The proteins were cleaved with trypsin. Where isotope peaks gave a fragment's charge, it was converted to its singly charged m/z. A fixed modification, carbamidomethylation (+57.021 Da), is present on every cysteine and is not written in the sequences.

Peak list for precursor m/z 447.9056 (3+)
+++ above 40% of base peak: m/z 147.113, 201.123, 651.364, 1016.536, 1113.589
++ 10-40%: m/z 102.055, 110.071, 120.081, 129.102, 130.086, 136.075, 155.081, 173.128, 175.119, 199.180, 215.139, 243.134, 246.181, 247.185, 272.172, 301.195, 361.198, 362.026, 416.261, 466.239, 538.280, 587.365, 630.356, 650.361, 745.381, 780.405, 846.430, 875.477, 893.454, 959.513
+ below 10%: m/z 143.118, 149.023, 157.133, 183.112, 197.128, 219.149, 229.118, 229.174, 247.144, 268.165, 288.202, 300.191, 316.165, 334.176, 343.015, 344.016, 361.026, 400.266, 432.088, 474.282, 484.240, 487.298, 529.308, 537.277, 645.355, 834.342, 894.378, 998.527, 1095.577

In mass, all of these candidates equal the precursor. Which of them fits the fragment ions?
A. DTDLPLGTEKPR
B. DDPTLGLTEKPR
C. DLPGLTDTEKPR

It is C, DLPGLTDTEKPR. Count of matched b and y ions: 5 for A, 5 for B and 11 for C.

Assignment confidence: very high, 99%
Marked peaks:
| m/z | ion |
|---|---|
| 175.12 | y1 |
| 272.17 | y2 |
| 400.27 | y3 |
| 529.31 | y4 |
| 630.36 | y5 |
| 745.38 | y6 |
| 846.43 | y7 |
| 959.51 | y8 |
| 1016.54 | y9 |
| 1113.59 | y10 |
| 229.12 | b2 |
| 998.53 | y9-H2O |
| 1095.58 | y10-H2O |
| 201.12 | a2 |
| 268.17 | internal LPG |
| 484.24 | internal PGLTD |
| 102.06 | immonium E |